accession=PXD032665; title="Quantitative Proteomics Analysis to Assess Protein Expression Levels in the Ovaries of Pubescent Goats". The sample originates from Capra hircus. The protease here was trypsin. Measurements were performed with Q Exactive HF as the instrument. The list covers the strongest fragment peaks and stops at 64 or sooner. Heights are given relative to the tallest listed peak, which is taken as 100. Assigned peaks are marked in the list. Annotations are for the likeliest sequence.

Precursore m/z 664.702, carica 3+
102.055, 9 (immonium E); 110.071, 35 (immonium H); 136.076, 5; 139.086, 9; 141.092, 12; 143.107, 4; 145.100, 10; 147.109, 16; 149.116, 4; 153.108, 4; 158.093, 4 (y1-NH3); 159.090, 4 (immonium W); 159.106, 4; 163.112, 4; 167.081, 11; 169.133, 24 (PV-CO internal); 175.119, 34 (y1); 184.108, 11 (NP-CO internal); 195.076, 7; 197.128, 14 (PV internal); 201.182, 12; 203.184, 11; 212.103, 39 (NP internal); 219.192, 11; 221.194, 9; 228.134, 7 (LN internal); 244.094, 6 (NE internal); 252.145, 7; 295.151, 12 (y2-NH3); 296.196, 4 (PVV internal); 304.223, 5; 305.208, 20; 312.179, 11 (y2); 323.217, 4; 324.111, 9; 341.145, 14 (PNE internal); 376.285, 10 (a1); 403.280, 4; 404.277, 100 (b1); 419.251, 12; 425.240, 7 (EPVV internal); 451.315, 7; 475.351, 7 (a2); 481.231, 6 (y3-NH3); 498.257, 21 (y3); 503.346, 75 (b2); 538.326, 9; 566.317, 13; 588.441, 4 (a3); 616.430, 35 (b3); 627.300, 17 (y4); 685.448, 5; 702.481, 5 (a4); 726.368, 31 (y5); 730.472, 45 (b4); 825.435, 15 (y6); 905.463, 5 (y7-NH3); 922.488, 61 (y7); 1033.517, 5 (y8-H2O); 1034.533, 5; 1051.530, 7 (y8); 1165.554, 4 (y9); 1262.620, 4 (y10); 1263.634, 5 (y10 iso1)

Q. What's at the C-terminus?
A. Arginine [R].

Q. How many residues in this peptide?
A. Residues: 14.

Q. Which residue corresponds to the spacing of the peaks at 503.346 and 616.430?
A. Gap of 113.084 observed, consistent with residue mass 113.084 for leucine or isoleucine (L/I).

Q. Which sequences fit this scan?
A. (itraq8)-VVLNPNEPVVEWHR
Match probability: 0.99

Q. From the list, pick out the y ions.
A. y1, y2, y3, y4, y5, y6, y7, y8, y9 and y10.

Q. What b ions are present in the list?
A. b1, b2, b3 and b4.

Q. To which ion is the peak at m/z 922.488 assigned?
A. At m/z 922.488 the ion is y7, which denotes the last 7 residues (PVVEWHR), charge 1+.